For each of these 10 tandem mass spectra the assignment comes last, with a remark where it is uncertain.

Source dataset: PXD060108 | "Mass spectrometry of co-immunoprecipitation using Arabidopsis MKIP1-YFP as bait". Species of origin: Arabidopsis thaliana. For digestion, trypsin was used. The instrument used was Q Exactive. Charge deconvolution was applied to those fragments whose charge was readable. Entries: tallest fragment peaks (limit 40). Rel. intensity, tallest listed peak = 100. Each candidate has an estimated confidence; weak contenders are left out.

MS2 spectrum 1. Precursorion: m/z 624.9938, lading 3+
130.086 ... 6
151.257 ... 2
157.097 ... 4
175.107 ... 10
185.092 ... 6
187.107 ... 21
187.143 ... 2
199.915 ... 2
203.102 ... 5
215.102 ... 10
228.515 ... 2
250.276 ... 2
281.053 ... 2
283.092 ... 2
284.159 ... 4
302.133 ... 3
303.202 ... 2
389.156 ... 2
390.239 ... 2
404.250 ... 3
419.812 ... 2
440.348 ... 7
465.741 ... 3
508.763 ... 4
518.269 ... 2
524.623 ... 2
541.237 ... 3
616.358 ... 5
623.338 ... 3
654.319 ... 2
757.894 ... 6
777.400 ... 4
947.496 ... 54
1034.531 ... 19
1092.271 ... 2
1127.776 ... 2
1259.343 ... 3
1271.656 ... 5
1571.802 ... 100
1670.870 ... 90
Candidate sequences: {"TTVGGSVTFLGENIATGVK with a sodium ion in place of a proton (+21.982 Da); the site is not settled": "40%"}
Identified fragments: 303.202 [y3], 404.250 [y4], 1271.656 [y12], 757.894 [y15^2+], 1571.802 [y16], 1670.870 [y17], 203.102 [b2], 130.086 [y1-NH3], 777.400 [y16-H2O^2+], 185.092 [b2-H2O], 284.159 [b3-H2O], 175.107 [a2], 157.097 [int VG], 187.107 [int SV]

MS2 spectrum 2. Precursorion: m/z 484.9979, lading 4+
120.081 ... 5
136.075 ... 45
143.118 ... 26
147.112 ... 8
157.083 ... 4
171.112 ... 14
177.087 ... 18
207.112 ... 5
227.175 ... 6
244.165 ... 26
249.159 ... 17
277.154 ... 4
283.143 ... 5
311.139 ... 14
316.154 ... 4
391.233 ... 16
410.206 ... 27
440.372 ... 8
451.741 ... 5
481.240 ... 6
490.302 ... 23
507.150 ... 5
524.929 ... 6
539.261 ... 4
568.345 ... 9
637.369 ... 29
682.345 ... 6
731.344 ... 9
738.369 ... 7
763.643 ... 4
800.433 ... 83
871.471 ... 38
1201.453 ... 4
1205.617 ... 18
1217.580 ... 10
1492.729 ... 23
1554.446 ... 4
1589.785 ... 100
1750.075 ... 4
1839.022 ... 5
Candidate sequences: {"LYAPESAPALALNAQIEK plus a calcium ion in place of two protons (+37.947 Da), site not determined": "30%"}
Identified fragments: 147.112 [y1], 1205.617 [y11], 682.345 [y13^2+], 1492.729 [y14], 1589.785 [y15], 277.154 [b2], 249.159 [a2], 136.075 [immonium Y]

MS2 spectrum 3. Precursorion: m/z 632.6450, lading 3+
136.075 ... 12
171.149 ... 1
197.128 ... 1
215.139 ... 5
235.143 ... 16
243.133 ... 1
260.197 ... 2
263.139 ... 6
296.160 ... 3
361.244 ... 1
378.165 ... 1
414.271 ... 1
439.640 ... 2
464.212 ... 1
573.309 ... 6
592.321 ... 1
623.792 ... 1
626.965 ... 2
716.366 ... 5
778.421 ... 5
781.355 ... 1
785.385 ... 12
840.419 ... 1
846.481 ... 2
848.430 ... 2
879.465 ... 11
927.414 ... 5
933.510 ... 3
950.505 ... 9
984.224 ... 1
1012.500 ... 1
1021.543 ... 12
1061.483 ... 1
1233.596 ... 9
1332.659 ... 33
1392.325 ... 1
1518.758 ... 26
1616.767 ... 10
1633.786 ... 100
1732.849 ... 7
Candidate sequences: none found

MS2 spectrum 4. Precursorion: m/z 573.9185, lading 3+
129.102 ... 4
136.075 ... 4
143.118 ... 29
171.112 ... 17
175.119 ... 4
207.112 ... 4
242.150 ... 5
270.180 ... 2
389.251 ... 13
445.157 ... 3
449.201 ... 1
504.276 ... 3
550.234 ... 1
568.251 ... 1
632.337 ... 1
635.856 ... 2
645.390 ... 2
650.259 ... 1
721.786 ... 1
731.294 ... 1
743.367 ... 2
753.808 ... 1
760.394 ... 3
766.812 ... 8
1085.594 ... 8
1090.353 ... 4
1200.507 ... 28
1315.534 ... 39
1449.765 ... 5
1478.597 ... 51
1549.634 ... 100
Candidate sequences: {"GLAYDTSDDQQDITR, carrying a sodium ion in place of a proton (+21.982 Da) at an undetermined site": "90%"}
Identified fragments: 175.119 [y1], 389.251 [y3], 504.276 [y4], 632.337 [y5], 760.394 [y6], 449.201 [y7^2+], 550.234 [y9^2+], 1200.507 [y10], 1315.534 [y11], 1478.597 [y12], 1549.634 [y13], 171.112 [b2], 242.150 [b3], 743.367 [y6-NH3], 731.294 [y12-NH3^2+], 766.812 [y13-NH3^2+], 143.118 [a2], 136.075 [immonium Y]

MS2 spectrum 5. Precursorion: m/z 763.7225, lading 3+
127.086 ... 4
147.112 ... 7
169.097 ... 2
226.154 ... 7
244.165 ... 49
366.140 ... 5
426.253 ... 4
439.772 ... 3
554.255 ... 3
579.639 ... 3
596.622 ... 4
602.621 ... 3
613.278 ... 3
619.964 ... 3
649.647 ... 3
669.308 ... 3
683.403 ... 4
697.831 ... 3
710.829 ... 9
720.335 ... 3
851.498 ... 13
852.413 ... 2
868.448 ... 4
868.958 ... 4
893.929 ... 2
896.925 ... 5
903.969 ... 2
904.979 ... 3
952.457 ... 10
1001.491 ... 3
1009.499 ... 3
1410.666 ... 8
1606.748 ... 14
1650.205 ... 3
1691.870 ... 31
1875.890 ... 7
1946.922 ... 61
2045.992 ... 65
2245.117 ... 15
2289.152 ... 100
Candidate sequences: no reliable match

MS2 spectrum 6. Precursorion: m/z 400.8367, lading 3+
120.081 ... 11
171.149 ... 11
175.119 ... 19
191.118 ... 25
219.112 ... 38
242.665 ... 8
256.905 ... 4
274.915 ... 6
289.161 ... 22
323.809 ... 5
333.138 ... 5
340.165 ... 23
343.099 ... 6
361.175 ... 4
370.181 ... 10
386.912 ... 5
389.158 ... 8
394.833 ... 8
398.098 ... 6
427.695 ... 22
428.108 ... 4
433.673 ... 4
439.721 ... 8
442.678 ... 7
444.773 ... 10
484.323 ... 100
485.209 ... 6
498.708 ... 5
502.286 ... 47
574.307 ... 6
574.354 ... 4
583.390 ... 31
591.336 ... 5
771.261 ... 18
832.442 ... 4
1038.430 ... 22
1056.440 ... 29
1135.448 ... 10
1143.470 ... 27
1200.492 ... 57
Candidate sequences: {"GSSDDWLIGGR with a calcium ion in place of two protons (+37.947 Da); the site is not settled": "90%"}
Identified fragments: 175.119 [y1], 289.161 [y3], 427.695 [y7^2+], 485.209 [y8^2+], 323.809 [y8^3+], 1056.440 [y9], 1143.470 [y10], 1038.430 [y9-H2O], 394.833 [p-H2O^3+], 1200.492 [p]

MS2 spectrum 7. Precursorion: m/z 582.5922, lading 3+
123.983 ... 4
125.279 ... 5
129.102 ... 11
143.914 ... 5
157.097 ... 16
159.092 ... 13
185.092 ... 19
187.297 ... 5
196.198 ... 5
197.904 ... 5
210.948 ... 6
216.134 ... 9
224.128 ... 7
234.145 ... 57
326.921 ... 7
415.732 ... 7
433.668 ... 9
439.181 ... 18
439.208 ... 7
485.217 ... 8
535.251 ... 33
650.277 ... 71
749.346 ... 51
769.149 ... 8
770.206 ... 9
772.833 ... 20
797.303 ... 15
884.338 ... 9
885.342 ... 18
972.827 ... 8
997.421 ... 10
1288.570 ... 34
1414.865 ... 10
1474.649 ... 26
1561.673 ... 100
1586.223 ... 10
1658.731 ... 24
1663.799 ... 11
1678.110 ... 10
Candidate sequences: {"SPSWTTDSLVDWDSK with a sodium ion in place of a proton (+21.982 Da) (unlocalised)": "90%"}
Identified fragments: 234.145 [y2], 535.251 [y4], 650.277 [y5], 749.346 [y6], 1288.570 [y11], 1474.649 [y12], 1561.673 [y13], 1658.731 [y14], 185.092 [b2], 797.303 [b7], 884.338 [b8], 997.421 [b9], 129.102 [y1-H2O], 216.134 [y2-H2O], 772.833 [y13-NH3^2+], 157.097 [a2], 439.181 [int TD[Cation:Na]SL], 159.092 [immonium W]

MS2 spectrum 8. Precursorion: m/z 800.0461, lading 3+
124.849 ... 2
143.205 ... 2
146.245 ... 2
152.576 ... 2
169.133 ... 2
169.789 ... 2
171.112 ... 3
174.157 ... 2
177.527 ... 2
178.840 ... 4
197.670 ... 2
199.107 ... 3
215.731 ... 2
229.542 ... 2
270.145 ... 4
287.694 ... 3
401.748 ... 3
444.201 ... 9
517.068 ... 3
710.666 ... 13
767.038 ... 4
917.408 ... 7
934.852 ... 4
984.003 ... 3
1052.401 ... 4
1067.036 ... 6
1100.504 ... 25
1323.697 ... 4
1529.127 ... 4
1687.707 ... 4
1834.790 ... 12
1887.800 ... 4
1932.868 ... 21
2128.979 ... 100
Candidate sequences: {"TPAPVVTEASSEESGNTATAESIK with a sodium ion in place of a proton (+21.982 Da) (unlocalised)": "40%"}
Identified fragments: 1100.504 [y11], 917.408 [y18^2+], 1932.868 [y19], 2128.979 [y21], 199.107 [b2], 270.145 [b3], 171.112 [a2]

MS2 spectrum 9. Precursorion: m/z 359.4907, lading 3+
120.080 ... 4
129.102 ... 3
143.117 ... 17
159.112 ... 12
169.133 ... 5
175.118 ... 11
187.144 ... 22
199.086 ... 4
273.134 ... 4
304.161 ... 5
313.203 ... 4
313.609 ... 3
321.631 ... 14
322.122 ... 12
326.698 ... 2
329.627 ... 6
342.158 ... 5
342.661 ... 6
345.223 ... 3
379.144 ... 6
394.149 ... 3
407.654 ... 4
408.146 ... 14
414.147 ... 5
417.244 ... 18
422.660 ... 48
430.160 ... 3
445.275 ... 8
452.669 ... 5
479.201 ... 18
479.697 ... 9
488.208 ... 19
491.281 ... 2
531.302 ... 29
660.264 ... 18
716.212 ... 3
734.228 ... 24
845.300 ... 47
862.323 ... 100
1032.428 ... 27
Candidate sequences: unidentified

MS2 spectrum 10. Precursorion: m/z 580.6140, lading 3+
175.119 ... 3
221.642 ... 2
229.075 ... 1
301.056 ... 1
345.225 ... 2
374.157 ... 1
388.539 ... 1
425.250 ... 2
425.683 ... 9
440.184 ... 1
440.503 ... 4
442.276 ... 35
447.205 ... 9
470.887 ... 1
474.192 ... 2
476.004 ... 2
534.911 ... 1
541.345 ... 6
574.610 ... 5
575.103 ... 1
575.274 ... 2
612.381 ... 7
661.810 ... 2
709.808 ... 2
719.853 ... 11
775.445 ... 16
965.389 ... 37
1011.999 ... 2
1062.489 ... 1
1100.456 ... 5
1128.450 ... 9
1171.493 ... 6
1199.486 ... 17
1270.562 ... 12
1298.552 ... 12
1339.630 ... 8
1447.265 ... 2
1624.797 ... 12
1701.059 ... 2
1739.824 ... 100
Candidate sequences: {"DSVVLSGGPDYAVPLGR with a calcium ion in place of two protons (+37.947 Da); the site is not settled": "90%"}
Identified fragments: 175.119 [y1], 345.225 [y3], 442.276 [y4], 221.642 [y4^2+], 541.345 [y5], 612.381 [y6], 775.445 [y7], 1339.630 [y13], 719.853 [y14^2+], 1624.797 [y16], 965.389 [b10], 1128.450 [b11], 1199.486 [b12], 1298.552 [b13], 425.250 [y4-NH3], 661.810 [y13-NH3^2+], 1100.456 [a11], 1171.493 [a12], 1270.562 [a13], 574.610 [p-H2O^3+], 1739.824 [p]